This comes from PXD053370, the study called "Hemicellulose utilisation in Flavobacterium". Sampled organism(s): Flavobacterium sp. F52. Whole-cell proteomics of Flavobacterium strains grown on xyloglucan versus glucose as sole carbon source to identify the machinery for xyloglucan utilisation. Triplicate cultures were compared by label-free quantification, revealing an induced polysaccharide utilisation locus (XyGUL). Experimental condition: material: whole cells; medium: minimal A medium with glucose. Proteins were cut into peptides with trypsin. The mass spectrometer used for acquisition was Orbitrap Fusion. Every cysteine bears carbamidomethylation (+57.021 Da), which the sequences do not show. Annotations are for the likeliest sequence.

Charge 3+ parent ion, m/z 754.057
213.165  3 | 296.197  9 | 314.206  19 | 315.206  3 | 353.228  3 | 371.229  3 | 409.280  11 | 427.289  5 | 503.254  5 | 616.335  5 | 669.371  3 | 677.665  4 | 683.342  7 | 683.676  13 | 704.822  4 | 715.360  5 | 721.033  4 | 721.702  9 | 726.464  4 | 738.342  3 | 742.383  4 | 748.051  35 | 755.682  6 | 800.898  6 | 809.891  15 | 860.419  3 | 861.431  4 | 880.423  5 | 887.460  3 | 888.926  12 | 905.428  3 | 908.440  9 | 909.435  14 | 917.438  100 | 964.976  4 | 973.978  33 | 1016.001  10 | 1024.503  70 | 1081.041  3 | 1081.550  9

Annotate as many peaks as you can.
503.25 (y4); 616.34 (y5); 704.82 (y11++); 809.89 (y13++); 860.42 (y14++); 888.93 (y15++); 917.44 (y16++); 973.98 (y17++); 1024.50 (y18++); 1081.04 (y19++); 721.03 (y19+++); 314.21 (b3); 427.29 (b4); 880.42 (y15-NH3++); 908.44 (y16-H2O++); 964.98 (y17-H2O++); 296.20 (b3-H2O); 409.28 (b4-H2O); 748.05 (parent-H2O+++)

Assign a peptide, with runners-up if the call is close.
1. VLTIGGTPLHTFEDYIQNNK - 0.98